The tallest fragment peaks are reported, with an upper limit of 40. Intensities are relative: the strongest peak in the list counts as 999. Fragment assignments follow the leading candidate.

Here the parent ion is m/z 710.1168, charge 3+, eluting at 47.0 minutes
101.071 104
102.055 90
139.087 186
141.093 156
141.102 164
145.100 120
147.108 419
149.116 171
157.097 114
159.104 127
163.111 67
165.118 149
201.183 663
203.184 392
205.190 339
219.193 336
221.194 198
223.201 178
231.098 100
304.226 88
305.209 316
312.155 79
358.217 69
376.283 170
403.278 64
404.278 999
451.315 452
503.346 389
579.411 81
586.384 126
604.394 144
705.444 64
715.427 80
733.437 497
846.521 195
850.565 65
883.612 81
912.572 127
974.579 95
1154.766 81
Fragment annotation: 101.071 [imm Q] | 102.055 [imm E] | 305.209 [intact tag] | 376.283 [a1] | 404.278 [b1] | 451.315 [y1] | 503.346 [b2] | 586.384 [b3-H2O] | 604.394 [b3] | 705.444 [a4] | 715.427 [b4-H2O] | 733.437 [b4] | 846.521 [b5] | 883.612 [y2] | 974.579 [b6] | 1154.766 [y5]
Possible identities:
1. (itraq8)-VVTELQSALK(itraq8)K(itraq8) (0.99)
Mods: an iTRAQ 8-plex tag on the N-terminus, an iTRAQ 8-plex tag on K10 and an iTRAQ 8-plex tag on K11; Molecular formula: C75[13C]21H170N23[15N]3O26; Matched intensity: 47%; Backbone bonds with an ion: 8 of 10; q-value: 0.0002; Species: Capra hircus

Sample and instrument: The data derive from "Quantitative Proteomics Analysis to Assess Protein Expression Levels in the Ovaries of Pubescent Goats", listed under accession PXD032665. Source organism: Capra hircus. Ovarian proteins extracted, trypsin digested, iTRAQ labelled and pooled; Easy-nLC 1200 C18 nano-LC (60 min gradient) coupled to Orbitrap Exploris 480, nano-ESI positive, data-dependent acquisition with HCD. Recorded for this sample: strain: Anhui white goat; material: ovary; itraq mix: prepubertal and pubertal ovaries. Protease: trypsin.